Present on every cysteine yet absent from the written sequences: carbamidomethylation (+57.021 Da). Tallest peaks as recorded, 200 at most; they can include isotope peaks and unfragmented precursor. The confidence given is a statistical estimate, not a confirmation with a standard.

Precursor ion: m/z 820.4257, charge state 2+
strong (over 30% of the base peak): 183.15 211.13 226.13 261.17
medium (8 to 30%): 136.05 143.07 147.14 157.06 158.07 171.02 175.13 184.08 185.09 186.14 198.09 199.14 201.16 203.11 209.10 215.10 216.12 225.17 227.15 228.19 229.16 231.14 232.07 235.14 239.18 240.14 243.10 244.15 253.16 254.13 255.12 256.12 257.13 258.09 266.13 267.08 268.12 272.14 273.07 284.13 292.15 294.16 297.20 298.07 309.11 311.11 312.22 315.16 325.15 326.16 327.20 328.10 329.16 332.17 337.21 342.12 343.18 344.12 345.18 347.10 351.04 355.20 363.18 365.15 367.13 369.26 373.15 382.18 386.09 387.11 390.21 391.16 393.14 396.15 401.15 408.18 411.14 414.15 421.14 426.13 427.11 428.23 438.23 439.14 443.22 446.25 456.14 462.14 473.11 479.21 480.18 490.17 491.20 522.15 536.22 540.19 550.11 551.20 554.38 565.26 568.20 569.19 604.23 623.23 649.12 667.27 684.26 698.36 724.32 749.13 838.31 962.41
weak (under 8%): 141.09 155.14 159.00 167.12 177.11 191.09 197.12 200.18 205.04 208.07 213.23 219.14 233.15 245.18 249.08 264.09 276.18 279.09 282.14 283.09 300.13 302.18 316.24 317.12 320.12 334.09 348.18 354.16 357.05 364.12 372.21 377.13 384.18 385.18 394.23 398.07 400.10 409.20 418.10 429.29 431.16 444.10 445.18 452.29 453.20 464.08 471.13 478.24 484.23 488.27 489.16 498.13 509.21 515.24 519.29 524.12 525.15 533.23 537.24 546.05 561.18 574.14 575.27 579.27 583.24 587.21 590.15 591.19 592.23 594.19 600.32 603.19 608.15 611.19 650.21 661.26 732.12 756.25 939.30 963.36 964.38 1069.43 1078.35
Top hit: PITNKFTNTSGFANK (confidence 99%)
Matched intensity: 20%; Bond coverage: 10 of 14; Source protein: Outer membrane porin F (ompF, P02931); Specificity: one end was not made by the enzyme
Assignments: y1 = 147.14; a2 = 183.15; b2 = 211.13; y2-H2O = 243.10; y2-NH3 = 244.15; y2 = 261.17; a3 = 284.13; b3-H2O = 294.16; b3 = 312.22; y3-NH3 = 315.16; y3 = 332.17; b4-H2O = 408.18; y4 = 479.21; y5-NH3 = 519.29; y5 or b5-H2O = 536.22; b5 = 554.38; y6 = 623.23; y7 = 724.32; y8 = 838.31

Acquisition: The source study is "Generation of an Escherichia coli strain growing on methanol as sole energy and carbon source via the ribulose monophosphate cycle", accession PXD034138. The biological material was derived from Escherichia coli. The study compares the proteome of an ancestral methanol-dependent Escherichia coli strain (BW25113 ΔfrmA ΔtpiA expressing mdh, hps and phi) grown on methanol plus pyruvate with that of an evolved synthetic methylotroph grown on methanol alone. Five biological replicate cultures per strain were harvested at mid-exponential phase and analysed by label-free proteomics. Experimental condition: material: cells. Digestion protease: trypsin. The data come from Orbitrap Fusion Lumos. MS2 resolution: low (0.5 m/z tolerance).